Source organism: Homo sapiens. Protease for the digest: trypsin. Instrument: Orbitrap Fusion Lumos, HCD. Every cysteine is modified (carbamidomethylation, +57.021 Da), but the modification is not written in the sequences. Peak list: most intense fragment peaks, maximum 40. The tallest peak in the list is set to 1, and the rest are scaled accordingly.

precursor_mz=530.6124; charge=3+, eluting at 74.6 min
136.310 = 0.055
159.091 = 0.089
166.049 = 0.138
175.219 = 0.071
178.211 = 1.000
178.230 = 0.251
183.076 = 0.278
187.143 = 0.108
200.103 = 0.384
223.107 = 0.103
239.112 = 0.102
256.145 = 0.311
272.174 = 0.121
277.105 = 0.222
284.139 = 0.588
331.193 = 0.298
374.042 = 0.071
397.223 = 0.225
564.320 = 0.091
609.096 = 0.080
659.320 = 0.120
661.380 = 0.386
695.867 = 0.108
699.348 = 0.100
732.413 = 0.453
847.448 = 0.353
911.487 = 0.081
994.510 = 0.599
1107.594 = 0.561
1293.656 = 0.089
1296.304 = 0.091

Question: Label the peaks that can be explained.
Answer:
564.32 → y3 +K[+114.0429]FR
661.38 → y4 +P
331.19 → y4++
732.41 → y5 +A
847.45 → y6 +D
994.51 → y7 +F
1107.59 → y8 +L
1293.66 → y9 +W
695.87 → y10++ +P
200.10 → b2 +AQ
183.08 → b2-NH3
699.35 → b11-H2O++
256.15 → internal-PW-CO
284.14 → internal-PW
397.22 → internal-PWL
659.32 → internal-PWLFD
159.09 → immonium W

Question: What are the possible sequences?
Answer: AQPWLFDAPK[+114.0429]FR - 0.99

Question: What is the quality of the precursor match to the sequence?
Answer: Calculation gives m/z 530.6123, hence an error of +0.2 ppm.

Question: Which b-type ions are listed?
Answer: b2.